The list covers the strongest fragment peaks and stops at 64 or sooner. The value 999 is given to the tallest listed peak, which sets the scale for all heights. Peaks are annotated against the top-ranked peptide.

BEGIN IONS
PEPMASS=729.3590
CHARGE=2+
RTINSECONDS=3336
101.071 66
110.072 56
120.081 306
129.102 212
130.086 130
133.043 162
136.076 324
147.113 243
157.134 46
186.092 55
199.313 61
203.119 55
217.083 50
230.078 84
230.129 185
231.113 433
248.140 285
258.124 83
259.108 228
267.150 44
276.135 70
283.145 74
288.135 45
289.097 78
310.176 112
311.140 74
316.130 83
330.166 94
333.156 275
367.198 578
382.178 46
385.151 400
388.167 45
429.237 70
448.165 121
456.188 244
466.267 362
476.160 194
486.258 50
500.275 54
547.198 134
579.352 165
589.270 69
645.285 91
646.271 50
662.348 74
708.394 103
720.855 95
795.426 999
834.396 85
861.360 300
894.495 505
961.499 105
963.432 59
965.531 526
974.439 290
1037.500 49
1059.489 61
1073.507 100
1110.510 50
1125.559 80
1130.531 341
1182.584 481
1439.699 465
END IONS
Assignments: y1 +K (147.113), y2 +Y (310.176), y3 +G (367.198), y4 +V (466.267), y5 +L (579.352), y6 +E (708.394), y7 +S (795.426), y8 +V (894.495), y9 +A (965.531), y10 +C(+57.02) (1125.559), y11 +G (1182.584), b2 +QF (276.135), b3 +G (333.156), y1-H2O (129.102), y1-NH3 (130.086), b2-H2O (258.124), b2-NH3 (259.108), b3-NH3 (316.130), b4-NH3 (476.160), b5-NH3 (547.198), b6-H2O (645.285), b6-NH3 (646.271), b8-H2O (861.360), b9-H2O (974.439), b10-H2O (1073.507), b11-H2O (1130.531), a1 (101.071), a2 (248.140), internal SE (217.083), internal GC(+57.02)A (289.097), internal SEL (330.166), internal GC(+57.02)AV (388.167), internal VSEL (429.237), Imm-F (120.081), Imm-C(cam) (133.043), Imm-Y (136.076)
Proposed peptides:
- QFGC(+57.02)AVSELVGYK | almost certain, 99%
PTMs: carbamidomethylation on C4; Intensity explained: 72%; Backbone bonds with an ion: 11 of 12; Precursor neutral mass: 1456.703 Da; Order not fixed by the main ion series: Q1-F2

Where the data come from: Sample details: organism: Treponema phagedenis; material: cell pellet. Digestion protease: trypsin. Source instrument: Q Exactive.